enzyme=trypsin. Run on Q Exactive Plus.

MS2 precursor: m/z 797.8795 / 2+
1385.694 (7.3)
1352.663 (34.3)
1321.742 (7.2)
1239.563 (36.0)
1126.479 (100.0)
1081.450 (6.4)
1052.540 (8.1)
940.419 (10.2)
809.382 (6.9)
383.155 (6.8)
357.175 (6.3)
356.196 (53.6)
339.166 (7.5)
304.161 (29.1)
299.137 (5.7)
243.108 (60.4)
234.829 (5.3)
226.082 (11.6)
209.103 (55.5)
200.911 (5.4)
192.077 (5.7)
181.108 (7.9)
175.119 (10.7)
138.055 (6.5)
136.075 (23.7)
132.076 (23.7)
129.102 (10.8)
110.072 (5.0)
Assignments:
175.12 → y(1) +R
304.16 → y(2) +E
809.38 → y(6)
940.42 → y(7) +M
1126.48 → y(9) +GE
1239.56 → y(10) +I
1352.66 → y(11) +L
243.11 → b(2) +NQ
356.20 → b(3) +L
226.08 → b(2)-NH3
339.17 → b(3)-NH3
136.08 → imm. Y
Putative peptide: NQLIGEMYNIDER
Match confidence: 99%
Mods: none
Molecular formula: C67H107N19O24S
Calculated monoisotopic mass: 1593.7457 Da
Explained intensity: 69%
From protein: Plasmodium RESA N-terminal domain-containing protein (PBANKA_1229000, A0A509AMG6)
Species: Plasmodium berghei
Measured neutral mass: 1593.744 Da